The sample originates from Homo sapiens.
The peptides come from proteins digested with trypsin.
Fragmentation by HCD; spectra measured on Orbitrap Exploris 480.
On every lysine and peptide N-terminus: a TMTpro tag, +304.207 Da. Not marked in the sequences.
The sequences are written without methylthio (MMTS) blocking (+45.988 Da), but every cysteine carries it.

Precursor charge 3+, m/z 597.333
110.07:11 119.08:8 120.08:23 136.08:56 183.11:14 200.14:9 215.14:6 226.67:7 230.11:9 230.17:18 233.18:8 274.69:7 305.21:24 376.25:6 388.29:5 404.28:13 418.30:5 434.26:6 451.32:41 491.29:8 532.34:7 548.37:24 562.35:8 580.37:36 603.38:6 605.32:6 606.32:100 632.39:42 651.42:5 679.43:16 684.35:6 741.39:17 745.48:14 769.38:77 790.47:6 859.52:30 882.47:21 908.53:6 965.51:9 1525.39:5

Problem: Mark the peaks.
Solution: 136.08 Imm-Y; 215.14 internal-LT; 230.11 internal-TQ; 305.21 cleaved tag; 451.32 y1+; 491.29 b1+; 562.35 y2-H2O+; 580.37 y2+; 606.32 b2+; 679.43 y3+; 741.39 a3+; 769.38 b3+; 882.47 b4+; 908.53 y5+; 965.51 b5-H2O+

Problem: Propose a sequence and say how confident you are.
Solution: WDYLTQVEK 99%

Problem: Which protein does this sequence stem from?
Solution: Calcyclin-binding protein (CACYBP, Q9HB71), residues 163 to 171.

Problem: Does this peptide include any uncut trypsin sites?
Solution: None present.